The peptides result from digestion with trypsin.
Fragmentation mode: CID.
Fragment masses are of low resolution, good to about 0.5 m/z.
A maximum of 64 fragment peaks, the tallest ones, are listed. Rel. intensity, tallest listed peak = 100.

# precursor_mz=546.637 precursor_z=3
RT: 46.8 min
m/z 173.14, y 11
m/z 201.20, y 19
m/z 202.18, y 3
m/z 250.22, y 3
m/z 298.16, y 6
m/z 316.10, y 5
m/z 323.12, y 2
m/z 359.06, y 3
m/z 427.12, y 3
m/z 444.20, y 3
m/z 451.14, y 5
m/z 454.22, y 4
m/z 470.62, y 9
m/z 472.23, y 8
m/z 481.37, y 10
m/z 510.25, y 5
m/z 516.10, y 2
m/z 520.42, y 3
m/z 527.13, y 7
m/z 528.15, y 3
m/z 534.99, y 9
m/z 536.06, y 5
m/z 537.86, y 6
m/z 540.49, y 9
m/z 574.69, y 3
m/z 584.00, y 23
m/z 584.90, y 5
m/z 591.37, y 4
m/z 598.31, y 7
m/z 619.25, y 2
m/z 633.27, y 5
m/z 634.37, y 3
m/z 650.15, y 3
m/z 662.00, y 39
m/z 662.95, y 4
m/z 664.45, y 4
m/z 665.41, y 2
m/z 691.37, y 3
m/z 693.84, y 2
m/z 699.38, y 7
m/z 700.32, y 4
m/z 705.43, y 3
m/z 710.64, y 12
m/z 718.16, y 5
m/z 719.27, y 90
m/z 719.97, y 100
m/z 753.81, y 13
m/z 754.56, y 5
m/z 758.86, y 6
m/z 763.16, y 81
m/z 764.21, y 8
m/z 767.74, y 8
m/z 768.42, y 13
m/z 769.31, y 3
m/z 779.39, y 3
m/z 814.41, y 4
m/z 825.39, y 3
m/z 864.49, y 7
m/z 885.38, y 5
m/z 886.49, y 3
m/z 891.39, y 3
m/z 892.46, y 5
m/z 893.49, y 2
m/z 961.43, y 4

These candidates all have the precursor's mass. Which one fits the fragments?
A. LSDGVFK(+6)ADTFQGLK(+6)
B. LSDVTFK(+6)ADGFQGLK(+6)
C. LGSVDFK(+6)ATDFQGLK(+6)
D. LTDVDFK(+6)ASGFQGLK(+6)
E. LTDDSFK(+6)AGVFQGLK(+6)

Choice A, LSDGVFK(+6)ADTFQGLK(+6). Matching b and y ions: 19 for A, 11 for B, 13 for C, 7 for D and 7 for E.

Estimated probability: 99%
Fragment annotation: a2 173.14; b2 201.20; b3-H2O 298.16; b3 316.10; y3 323.12; y4 451.14; b5-H2O 454.22; b9²⁺ 470.62; b5 472.23; y9²⁺ 510.25; y10²⁺ 584.00; y5 598.31; b6 619.25; y12²⁺ 662.00; y6 699.38; y6+i 700.32; y13-H2O²⁺ 710.64; y13²⁺ 719.27; y14²⁺ 763.16; y7 814.41; y8 885.38; y8+i 886.49